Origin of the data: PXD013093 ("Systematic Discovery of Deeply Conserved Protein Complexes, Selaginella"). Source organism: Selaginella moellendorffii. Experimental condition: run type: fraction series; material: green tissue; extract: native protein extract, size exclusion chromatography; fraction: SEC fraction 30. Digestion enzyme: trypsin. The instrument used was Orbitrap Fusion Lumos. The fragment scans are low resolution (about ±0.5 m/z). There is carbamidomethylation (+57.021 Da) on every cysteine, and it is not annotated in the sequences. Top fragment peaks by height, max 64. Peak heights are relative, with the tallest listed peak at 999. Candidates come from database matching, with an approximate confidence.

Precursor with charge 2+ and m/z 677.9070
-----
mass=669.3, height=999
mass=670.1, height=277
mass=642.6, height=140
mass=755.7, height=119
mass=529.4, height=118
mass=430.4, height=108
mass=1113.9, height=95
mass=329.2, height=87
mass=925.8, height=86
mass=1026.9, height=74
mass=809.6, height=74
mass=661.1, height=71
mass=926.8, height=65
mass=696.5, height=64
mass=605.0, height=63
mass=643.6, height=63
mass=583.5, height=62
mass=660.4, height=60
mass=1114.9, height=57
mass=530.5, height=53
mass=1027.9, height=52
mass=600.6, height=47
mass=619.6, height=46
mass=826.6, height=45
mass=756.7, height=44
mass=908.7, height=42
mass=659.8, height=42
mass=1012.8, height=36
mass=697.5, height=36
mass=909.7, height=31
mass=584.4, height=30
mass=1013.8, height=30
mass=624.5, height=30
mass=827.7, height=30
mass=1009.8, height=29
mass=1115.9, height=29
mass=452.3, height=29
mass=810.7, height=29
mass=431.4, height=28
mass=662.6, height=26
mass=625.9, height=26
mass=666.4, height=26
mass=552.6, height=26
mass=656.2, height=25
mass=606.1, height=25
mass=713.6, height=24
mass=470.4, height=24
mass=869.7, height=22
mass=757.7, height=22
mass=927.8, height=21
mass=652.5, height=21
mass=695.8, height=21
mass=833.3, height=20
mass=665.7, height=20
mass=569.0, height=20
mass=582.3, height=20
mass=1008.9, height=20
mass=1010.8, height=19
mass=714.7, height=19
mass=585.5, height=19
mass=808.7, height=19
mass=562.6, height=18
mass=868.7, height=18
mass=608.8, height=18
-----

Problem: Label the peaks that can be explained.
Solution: 329.2 [y(3) +GPR], 529.4 [y(5) +VT], 642.6 [y(6) +L], 755.7 [y(7) +L], 1012.8 [y(10) +SGL], 1113.9 [y(11) +T], 600.6 [b(6)], 713.6 [b(7) +L], 826.6 [b(8) +L], 1026.9 [b(10) +VT], 624.5 [y(6)-H2O], 470.4 [b(5)-NH3], 583.5 [b(6)-NH3], 696.5 [b(7)-NH3], 808.7 [b(8)-H2O], 809.6 [b(8)-NH3], 1008.9 [b(10)-H2O], 1009.8 [b(10)-NH3], 430.4 [y(4) or b(4)], 925.8 [y(9) or b(9)], 669.3 [precursor-H2O^2+], 530.5 [y(5) isotope], 584.4 [b(6)-NH3 isotope], 643.6 [y(6) isotope], 697.5 [b(7)-NH3 isotope], 756.7 [y(7) isotope], 810.7 [b(8)-NH3 isotope], 827.7 [b(8) isotope], 1010.8 [b(10)-NH3 isotope], 1013.8 [y(10) isotope], 1027.9 [b(10) isotope], 1114.9 [y(11) isotope]

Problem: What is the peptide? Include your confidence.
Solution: QLTSGLLLVTGPR
Confidence: firm, 99%